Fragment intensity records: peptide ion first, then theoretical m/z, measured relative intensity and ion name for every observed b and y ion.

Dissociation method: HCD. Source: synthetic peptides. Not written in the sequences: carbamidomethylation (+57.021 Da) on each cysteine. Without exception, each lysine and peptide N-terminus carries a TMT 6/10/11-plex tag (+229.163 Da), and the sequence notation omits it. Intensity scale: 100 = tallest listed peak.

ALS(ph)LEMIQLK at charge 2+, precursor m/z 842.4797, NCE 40
* 301.207(79) [b1]
* 376.276(100) [y1]
* 414.291(34) [b2]
* 489.360(49) [y2]
* 617.418(46) [y3]
* 730.502(23) [y4]
* 823.416(6) [b5]
* 861.543(19) [y5]
* 990.586(14) [y6]
* 1103.670(9) [y7]

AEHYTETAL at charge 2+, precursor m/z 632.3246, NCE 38
* 132.102(6) [y1]
* 203.139(9) [y2]
* 301.207(5) [b1]
* 304.187(2) [y3]
* 365.690(32) [b4^2]
* 416.214(56) [b5^2]
* 430.250(35) [b2]
* 480.735(35) [b6^2]
* 531.259(15) [b7^2]
* 566.777(6) [b8^2]
* 567.309(100) [b3]
* 730.372(24) [b4]
* 831.420(7) [b5]
* 960.462(6) [b6]

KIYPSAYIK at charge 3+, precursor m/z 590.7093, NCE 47
* 294.218(100) [b1^2]
* 350.760(54) [b2^2]
* 376.276(94) [y1]
* 432.291(50) [b3^2]
* 480.818(6) [b4^2]
* 489.360(51) [y2]
* 524.334(42) [b5^2]
* 559.852(15) [b6^2]
* 587.428(58) [b1]
* 652.423(28) [y3]
* 700.512(20) [b2]
* 723.460(15) [y4]
* 810.492(16) [y5]
* 863.576(16) [b3]
* 907.545(19) [y6]
* 1047.660(6) [b5]
* 1070.608(5) [y7]

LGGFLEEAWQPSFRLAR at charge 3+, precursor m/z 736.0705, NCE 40
* 175.119(73) [y1]
* 246.156(8) [y2]
* 258.174(2) [y4^2]
* 343.254(42) [b1]
* 359.240(14) [y3]
* 400.276(11) [b2]
* 423.750(23) [y7^2]
* 457.297(21) [b3]
* 487.780(4) [y8^2]
* 580.820(4) [y9^2]
* 604.366(76) [b4]
* 616.338(17) [y10^2]
* 680.859(7) [y11^2]
* 717.450(61) [b5]
* 749.442(3) [y6]
* 801.923(3) [y13^2]
* 846.494(100) [y7]
* 924.486(7) [b14^2]
* 932.479(14) [y16^2]
* 974.553(11) [y8]
* 975.535(71) [b7]
* 1016.546(7) [b16^2]
* 1046.572(50) [b8]
* 1160.632(6) [y9]
* 1231.669(6) [y10]
* 1232.651(8) [b9]

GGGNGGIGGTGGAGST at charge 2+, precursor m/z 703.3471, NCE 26
* 120.066(7) [y1]
* 207.098(14) [y2]
* 264.119(4) [y3]
* 335.156(5) [y4]
* 392.178(8) [y5]
* 401.235(2) [b3]
* 449.199(13) [y6]
* 515.278(11) [b4]
* 550.247(8) [y7]
* 572.299(18) [b5]
* 607.268(17) [y8]
* 629.320(21) [b6]
* 664.290(24) [y9]
* 742.405(100) [b7]
* 777.374(2) [y10]
* 799.426(36) [b8]
* 856.447(22) [b9]
* 957.495(39) [b10]
* 1014.517(22) [b11]
* 1071.538(17) [b12]
* 1142.575(32) [b13]
* 1199.597(22) [b14]

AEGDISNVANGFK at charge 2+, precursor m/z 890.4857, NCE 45
* 301.207(30) [b1]
* 376.276(25) [y1]
* 430.250(23) [b2]
* 487.271(9) [b3]
* 523.344(6) [y2]
* 580.366(10) [y3]
* 602.298(100) [b4]
* 694.409(6) [y4]
* 715.382(11) [b5]
* 765.446(5) [y5]
* 802.414(12) [b6]
* 864.514(1) [y6]
* 916.457(22) [b7]
* 1015.526(3) [b8]
* 1086.563(1) [b9]

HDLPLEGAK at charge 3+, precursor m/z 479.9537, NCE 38
* 184.118(3) [b1^2]
* 224.160(4) [y2^2]
* 241.632(17) [b2^2]
* 298.174(27) [b3^2]
* 346.700(23) [b4^2]
* 367.229(11) [b1]
* 376.276(40) [y1]
* 403.242(2) [b5^2]
* 422.260(4) [y6^2]
* 447.313(16) [y2]
* 482.256(100) [b2]
* 504.334(74) [y3]
* 595.340(99) [b3]
* 633.377(46) [y4]
* 692.393(2) [b4]
* 746.461(11) [y5]
* 805.477(4) [b5]
* 843.514(2) [y6]

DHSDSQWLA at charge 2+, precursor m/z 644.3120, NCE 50
* 203.139(5) [y2]
* 342.661(56) [b4^2]
* 345.197(100) [b1]
* 386.177(11) [b5^2]
* 482.256(43) [b2]
* 569.288(10) [b3]
* 684.315(36) [b4]
* 771.347(7) [b5]
* 899.406(3) [b6]

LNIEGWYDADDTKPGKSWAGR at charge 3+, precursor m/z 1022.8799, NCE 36
* 175.119(27) [y1]
* 303.178(5) [y3]
* 343.254(35) [b1]
* 457.297(30) [b2]
* 544.314(14) [y8^2]
* 570.381(16) [b3]
* 576.289(8) [y5]
* 699.424(27) [b4]
* 722.943(14) [y9^2]
* 756.445(16) [b5]
* 773.467(100) [y10^2]
* 830.980(59) [y11^2]
* 888.494(8) [y12^2]
* 924.012(57) [y13^2]
* 942.525(16) [b6]
* 981.526(22) [y14^2]
* 1087.621(49) [y8]
* 1105.588(14) [b7]
* 1184.608(30) [y17^2]
* 1220.615(30) [b8]
* 1249.129(14) [y18^2]
* 1305.671(8) [y19^2]
* 1362.693(16) [y20^2]
* 1406.679(24) [b10]
* 1446.760(8) [b20^2]
* 1521.706(19) [b11]
* 1545.927(8) [y10]

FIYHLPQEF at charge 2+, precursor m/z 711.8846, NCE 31
* 166.086(4) [y1]
* 377.239(7) [b1]
* 395.726(22) [b4^2]
* 423.187(3) [y3]
* 452.268(11) [b5^2]
* 490.323(16) [b2]
* 500.795(3) [b6^2]
* 520.240(50) [y4]
* 564.824(11) [b7^2]
* 629.345(12) [b8^2]
* 633.324(6) [y5]
* 653.386(46) [b3]
* 770.383(1) [y6]
* 790.445(100) [b4]
* 903.529(75) [b5]

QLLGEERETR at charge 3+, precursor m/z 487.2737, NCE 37
* 175.119(34) [y1]
* 276.167(67) [y2]
* 281.159(19) [y4^2]
* 345.680(75) [y5^2]
* 358.229(93) [b1]
* 405.209(21) [y3]
* 410.201(2) [y6^2]
* 438.712(5) [y7^2]
* 471.313(100) [b2]
* 495.254(13) [y8^2]
* 528.306(18) [b7^2]
* 551.796(22) [y9^2]
* 561.310(4) [y4]
* 584.397(26) [b3]
* 592.827(17) [b8^2]
* 641.418(36) [b4]
* 643.351(14) [b9^2]
* 690.353(4) [y5]
* 770.461(40) [b5]
* 876.417(7) [y7]
* 899.504(8) [b6]
* 989.501(5) [y8]
* 1102.585(5) [y9]

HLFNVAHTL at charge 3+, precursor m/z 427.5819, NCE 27
* 132.102(6) [y1]
* 184.118(7) [b1^2]
* 233.150(13) [y2]
* 240.660(8) [b2^2]
* 314.194(10) [b3^2]
* 367.229(100) [b1]
* 370.208(14) [y3]
* 371.216(38) [b4^2]
* 420.750(15) [b5^2]
* 441.246(11) [y4]
* 456.269(5) [b6^2]
* 480.313(68) [b2]
* 524.798(5) [b7^2]
* 540.314(8) [y5]
* 627.382(6) [b3]
* 654.357(17) [y6]
* 741.424(8) [b4]
* 801.425(5) [y7]
* 840.493(2) [b5]
* 911.530(8) [b6]